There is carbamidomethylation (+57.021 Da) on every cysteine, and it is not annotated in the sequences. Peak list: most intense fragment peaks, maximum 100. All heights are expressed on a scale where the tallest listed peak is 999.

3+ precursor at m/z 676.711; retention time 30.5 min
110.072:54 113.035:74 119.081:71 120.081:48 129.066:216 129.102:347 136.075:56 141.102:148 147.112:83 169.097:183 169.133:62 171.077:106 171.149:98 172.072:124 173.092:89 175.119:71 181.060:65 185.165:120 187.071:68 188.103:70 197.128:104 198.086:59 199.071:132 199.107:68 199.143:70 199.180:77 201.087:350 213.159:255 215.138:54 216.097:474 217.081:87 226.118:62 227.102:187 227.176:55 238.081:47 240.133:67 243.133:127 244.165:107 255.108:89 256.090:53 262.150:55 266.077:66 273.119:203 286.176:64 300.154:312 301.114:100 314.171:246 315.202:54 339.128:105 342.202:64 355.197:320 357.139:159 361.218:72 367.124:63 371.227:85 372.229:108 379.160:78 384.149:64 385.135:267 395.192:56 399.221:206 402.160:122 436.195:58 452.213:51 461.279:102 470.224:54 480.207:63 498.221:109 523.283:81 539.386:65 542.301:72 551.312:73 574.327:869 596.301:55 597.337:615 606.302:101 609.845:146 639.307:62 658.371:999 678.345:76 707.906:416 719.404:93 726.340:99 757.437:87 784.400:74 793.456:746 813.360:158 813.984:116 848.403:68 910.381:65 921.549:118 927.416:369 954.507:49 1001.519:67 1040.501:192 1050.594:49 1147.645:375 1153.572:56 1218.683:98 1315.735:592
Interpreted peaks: 147.112 [y1 +K] | 315.202 [y3 +PA] | 597.337 [y6 +PQG] | 793.456 [y8 +PV] | 921.549 [y9 +K] | 461.279 [y9(2+)] | 1050.594 [y10 +E] | 1147.645 [y11 +P] | 574.327 [y11(2+)] | 1218.683 [y12 +A] | 609.845 [y12(2+)] | 1315.735 [y13 +P] | 658.371 [y13(2+)] | 707.906 [y14(2+) +V] | 757.437 [y15(2+) +V] | 813.984 [y16(2+) +L] | 216.097 [b2 +TN] | 273.119 [b3 +G] | 402.160 [b4 +E] | 129.102 [y1-18] | 355.197 [y4-17] | 198.086 [b2-18] | 199.071 [b2-17] | 255.108 [b3-18] | 256.090 [b3-17] | 384.149 [b4-18] | 385.135 [b4-17] | 498.221 [b5-17] | 596.301 [b6-18] | 188.103 [a2] | 141.102 [PA-28 internal] | 169.097 [PA internal] | 169.133 [VP-28 internal] | 171.149 [VV-28 internal] | 172.072 [NG internal] | 185.165 [LV-28 internal] | 187.071 [GE internal] | 197.128 [VP internal] | 199.107 [PE-28 internal] | 199.143 [VV internal] | 213.159 [LV internal] | 215.138 [EL-28 internal] | 226.118 [PQ internal] | 227.102 [PE internal] | 243.133 [EL internal] | 300.154 [GEL internal] | 301.114 [NGE internal] | 342.202 [ELV internal] | 395.192 [PAPE internal] | 399.221 [GELV internal] | 523.283 [PAPEK internal]
Matches:
- TNGELVVPAPEKPVPQGPAK (prob. 99%)
PTMs: none
Molecular formula: C91H150N24O28
Bonds covered: 14 of 19
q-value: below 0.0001

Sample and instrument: The peptides come from proteins digested with trypsin. Acquired on Q Exactive with HCD.